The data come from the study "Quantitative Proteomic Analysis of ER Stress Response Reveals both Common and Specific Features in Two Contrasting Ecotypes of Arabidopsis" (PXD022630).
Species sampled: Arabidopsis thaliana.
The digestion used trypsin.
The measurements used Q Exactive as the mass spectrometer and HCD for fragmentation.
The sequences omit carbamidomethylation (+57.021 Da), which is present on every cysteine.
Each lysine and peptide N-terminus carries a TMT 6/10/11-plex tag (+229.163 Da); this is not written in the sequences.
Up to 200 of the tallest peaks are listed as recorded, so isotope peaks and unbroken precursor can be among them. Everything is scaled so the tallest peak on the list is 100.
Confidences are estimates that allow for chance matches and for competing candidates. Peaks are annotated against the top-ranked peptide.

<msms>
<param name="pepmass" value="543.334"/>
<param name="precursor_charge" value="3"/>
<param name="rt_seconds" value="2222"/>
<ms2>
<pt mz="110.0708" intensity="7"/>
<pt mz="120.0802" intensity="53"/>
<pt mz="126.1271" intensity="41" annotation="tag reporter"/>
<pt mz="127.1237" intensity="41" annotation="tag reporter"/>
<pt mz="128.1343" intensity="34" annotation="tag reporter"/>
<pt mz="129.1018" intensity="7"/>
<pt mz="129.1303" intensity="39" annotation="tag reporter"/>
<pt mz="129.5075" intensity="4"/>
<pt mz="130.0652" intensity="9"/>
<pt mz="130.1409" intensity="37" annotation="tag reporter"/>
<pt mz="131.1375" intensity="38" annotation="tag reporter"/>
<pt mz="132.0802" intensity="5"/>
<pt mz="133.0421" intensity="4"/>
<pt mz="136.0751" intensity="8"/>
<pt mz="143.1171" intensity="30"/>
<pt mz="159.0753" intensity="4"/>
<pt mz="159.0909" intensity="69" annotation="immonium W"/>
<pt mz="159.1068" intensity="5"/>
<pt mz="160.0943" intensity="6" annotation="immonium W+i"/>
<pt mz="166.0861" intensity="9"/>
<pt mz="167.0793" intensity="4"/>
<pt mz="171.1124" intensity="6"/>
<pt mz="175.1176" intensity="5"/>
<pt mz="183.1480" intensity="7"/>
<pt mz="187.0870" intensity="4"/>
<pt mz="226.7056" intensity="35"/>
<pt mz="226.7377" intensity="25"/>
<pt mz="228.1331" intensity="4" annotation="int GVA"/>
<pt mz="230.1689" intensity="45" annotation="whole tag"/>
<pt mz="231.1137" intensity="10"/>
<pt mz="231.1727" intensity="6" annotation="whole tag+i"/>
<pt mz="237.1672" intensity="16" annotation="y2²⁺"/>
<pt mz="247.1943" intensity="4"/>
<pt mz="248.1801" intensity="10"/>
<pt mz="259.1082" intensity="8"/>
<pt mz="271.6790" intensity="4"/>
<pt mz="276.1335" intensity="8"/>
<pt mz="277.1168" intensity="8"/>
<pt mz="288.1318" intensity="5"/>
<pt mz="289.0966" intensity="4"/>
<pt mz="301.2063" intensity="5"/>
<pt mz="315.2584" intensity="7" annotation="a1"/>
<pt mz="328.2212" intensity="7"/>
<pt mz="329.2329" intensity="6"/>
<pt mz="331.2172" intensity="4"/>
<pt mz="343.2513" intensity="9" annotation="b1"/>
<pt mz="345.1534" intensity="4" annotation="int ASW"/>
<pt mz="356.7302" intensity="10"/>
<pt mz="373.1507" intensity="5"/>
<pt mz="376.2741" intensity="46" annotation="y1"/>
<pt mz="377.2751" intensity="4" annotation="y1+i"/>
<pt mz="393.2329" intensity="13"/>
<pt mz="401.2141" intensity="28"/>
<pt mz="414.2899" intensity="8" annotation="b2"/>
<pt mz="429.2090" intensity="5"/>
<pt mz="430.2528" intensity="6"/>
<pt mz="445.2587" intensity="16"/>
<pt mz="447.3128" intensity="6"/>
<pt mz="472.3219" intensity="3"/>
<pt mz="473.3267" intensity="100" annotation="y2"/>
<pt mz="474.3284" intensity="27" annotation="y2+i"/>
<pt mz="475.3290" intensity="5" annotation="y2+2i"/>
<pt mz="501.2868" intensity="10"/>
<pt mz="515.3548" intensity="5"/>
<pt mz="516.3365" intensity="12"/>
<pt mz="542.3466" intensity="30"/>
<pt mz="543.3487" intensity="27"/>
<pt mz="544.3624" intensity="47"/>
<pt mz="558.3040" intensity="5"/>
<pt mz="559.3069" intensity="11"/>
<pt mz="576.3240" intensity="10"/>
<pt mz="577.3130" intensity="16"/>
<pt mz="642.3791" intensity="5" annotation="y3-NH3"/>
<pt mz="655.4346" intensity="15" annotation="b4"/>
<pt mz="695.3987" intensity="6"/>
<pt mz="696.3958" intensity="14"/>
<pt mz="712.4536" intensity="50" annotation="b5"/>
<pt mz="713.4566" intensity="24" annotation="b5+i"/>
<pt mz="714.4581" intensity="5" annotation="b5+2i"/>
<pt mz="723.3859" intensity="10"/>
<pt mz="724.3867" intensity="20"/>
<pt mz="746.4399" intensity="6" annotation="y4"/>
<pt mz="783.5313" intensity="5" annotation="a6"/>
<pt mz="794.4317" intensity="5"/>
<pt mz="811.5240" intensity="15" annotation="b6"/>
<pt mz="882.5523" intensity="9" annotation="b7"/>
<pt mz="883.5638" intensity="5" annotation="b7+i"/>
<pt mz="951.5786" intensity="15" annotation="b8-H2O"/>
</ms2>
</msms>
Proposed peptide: LAQLGVASWPK (confidence 99%)
Modifications: only the fixed ones
Elemental formula: C71[13C]8H128N16[15N]2O18
Theoretical neutral mass: 1626.9863 Da
Explained intensity: 54%
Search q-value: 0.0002
Neutral mass: 1626.980 Da
Order taken from the database: Q3-L4, S8-W9